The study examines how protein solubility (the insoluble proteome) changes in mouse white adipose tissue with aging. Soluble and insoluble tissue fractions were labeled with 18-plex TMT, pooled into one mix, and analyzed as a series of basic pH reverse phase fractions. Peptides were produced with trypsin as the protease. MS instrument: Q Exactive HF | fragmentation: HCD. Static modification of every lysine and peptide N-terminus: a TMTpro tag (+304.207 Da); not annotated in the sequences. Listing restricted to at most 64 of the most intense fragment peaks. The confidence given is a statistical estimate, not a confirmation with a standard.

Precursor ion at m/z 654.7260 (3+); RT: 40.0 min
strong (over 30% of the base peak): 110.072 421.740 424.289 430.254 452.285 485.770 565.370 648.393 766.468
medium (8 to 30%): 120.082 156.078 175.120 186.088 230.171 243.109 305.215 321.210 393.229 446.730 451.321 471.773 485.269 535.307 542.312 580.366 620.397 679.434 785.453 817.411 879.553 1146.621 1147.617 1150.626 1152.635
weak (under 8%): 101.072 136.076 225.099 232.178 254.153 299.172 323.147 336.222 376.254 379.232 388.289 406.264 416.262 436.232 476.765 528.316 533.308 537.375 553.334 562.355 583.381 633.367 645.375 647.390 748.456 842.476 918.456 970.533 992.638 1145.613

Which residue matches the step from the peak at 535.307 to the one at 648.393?
Observed 113.086, residue mass 113.084, matched to leucine or isoleucine (L/I).

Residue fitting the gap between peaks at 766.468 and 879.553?
The difference is 113.085, which corresponds to leucine or isoleucine (L/I), residue mass 113.084.

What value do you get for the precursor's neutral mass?
The calculation (m/z − 1.00728) × 3 returns 1961.156 Da.

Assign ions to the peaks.
y(1)+ +K 451.321 | y(2)+ +E 580.366 | y(3)+ +V 679.434 | y(4)+ +S 766.468 | y(5)+ +I 879.553 | y(6)+ +L 992.638 | b(1)+ +T 406.264 | b(2)+ +E 535.307 | b(3)+ +L 648.393 | b(4)+ +H 785.453 | b(4)++ 393.229 | b(5)+ +G 842.476 | b(5)++ 421.740 | b(6)+ +Q 970.533 | b(6)++ 485.770 | b(7)++ +L 542.312 | y(2)-H2O+ 562.355 | y(4)-H2O+ 748.456 | b(6)-H2O++ 476.765 | b(7)-H2O++ 533.308 | b(9)-H2O++ 633.367 | a(3)+ 620.397 | internal GQ 186.088 | internal GQL 299.172 | internal HGQ 323.147 | internal LHGQ 436.232 | imm. Q 101.072 | imm. H 110.072 | whole tag 305.215

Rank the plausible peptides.
TELHGQLISVEK
Confidence: almost certain, 99%
Other contenders: none found